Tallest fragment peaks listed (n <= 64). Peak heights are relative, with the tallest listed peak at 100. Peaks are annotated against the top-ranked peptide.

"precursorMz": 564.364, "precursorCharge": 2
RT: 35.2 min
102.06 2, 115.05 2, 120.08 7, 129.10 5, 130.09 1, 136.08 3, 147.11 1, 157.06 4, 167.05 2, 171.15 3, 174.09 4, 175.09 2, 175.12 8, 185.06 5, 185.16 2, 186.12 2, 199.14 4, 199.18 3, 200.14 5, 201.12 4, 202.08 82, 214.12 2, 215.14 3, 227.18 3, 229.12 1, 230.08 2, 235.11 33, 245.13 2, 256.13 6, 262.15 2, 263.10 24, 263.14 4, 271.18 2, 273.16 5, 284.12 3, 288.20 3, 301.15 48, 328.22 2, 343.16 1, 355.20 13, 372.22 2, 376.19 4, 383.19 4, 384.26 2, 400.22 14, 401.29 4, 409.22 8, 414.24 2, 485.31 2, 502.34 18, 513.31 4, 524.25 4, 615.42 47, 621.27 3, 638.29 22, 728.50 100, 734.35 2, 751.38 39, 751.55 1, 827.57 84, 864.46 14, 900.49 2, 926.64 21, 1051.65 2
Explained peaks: internal VV-CO = 171.15, a2 = 174.09, y1 = 175.12, b2-NH3 = 185.06, internal NV-CO = 186.12, internal VV = 199.14, internal II-CO = 199.18, b2 = 202.08, internal NV = 214.12, internal IT = 215.14, internal II = 227.18, y2-NH3 = 271.18, a3 = 273.16, b3-NH3 = 284.12, y2 = 288.20, b3 = 301.15, internal IIT = 328.22, a4 = 372.22, b4-NH3 = 383.19, y3-NH3 = 384.26, b4 = 400.22, y3 = 401.29, y4-NH3 = 485.31, y4 = 502.34, b5 = 513.31, y5 = 615.42, y6 = 728.50, y7 = 827.57, y8 = 926.64
Top candidate: SNVVIITILR
Estimated probability: 99%
Modified residues: none; Theoretical neutral mass: 1126.7074 Da; Explained intensity: 68%; Protein match: Uracil phosphoribosyltransferase (upp, Q6LZE9); Residues: 78-87; Measured neutral mass: 1126.713 Da; Stretches of unproven order: S1-N2
Likely interfering peptide: DFILNDFSR (2+), giving y2 = 262.15, b2 = 263.10, b3 = 376.19, y3 = 409.22, y4 = 524.25, y5 = 638.29, y6 = 751.38, y7 = 864.46

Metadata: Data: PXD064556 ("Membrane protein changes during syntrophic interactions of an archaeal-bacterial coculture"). Species in the dataset: Nitratidesulfovibrio vulgaris str. Hildenborough and Methanococcus maripaludis S2. Conditions of this sample: treatment: monoculture; material: whole cells; medium: CCMA medium, anaerobic, 37 °C; time: stationary phase. enzyme=trypsin. Acquisition: HCD on Orbitrap Exploris 480.